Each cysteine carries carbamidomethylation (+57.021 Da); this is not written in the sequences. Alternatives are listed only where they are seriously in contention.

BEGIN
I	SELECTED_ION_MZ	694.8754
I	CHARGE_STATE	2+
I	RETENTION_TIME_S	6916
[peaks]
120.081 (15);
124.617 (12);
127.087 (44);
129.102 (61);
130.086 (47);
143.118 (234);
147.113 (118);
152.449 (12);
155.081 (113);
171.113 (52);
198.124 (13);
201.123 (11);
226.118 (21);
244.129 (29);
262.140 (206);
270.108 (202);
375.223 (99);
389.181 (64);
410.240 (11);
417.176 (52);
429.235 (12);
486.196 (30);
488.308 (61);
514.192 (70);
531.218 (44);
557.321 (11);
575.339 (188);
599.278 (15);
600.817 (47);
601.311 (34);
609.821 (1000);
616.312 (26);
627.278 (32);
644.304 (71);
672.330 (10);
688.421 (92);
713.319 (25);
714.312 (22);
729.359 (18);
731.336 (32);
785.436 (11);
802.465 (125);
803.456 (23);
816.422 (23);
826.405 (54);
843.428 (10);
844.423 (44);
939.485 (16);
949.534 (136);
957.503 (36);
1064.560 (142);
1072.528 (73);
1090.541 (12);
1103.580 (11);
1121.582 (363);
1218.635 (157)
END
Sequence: GLPGDFNLSLLDK - 99%
Precursor error: +1.1 ppm | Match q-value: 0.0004
Assigned peaks: y1 = 147.113 | y2 = 262.140 | y3 = 375.223 | y4 = 488.308 | y5 = 575.339 | y6 = 688.421 | y7 = 802.465 | y8 = 949.534 | y9 = 1064.560 | y10 = 1121.582 | y11 = 1218.635 | y11^2 = 609.821 | b2 = 171.113 | y1-18 = 129.102 | y1-17 = 130.086 | y2-18 = 244.129 | y7-17 = 785.436 | y10-18 = 1103.580 | y11-18^2 = 600.817 | y11-17^2 = 601.311 | a2 = 143.118 | int. PG-28 = 127.087 | int. PG = 155.081 | int. LS = 201.123 | int. PGD = 270.108 | int. PGDF = 417.176 | int. SLLD = 429.235 | int. PGDFN = 531.218 | int. PGDFNL = 644.304 | imm. F = 120.081

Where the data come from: The protease used was trypsin. For these spectra the fragmentation method was HCD.